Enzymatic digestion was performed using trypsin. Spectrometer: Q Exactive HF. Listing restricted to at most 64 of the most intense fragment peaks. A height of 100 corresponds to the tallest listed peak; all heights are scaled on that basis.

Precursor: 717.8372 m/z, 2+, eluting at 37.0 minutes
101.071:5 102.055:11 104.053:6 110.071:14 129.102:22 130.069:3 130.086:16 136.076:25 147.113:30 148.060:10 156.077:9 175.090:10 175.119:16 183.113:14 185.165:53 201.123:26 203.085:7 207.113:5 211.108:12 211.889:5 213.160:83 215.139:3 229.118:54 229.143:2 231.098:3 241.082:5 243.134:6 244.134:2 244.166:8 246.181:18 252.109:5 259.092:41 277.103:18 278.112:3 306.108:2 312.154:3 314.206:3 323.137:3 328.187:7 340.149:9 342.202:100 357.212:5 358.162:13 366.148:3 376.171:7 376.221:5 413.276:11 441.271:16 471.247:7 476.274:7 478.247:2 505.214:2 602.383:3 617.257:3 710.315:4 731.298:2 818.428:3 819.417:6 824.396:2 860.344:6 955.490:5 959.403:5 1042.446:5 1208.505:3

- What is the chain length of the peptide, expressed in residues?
  It contains 12 residues.

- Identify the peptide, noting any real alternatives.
  1) MAYNHNEVTEVK	confident

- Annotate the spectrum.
  102.055: imm. E
104.053: imm. M
110.071: imm. H
129.102: y1-H2O
130.086: y1-NH3
136.076: imm. Y
147.113: y1
175.090: a2
203.085: b2
246.181: y2
357.212: y3-H2O
366.148: b3
476.274: y4
478.247: y8^2
617.257: b5
731.298: b6
818.428: y7
860.344: b7
955.490: y8
959.403: b8
1042.446: b9-H2O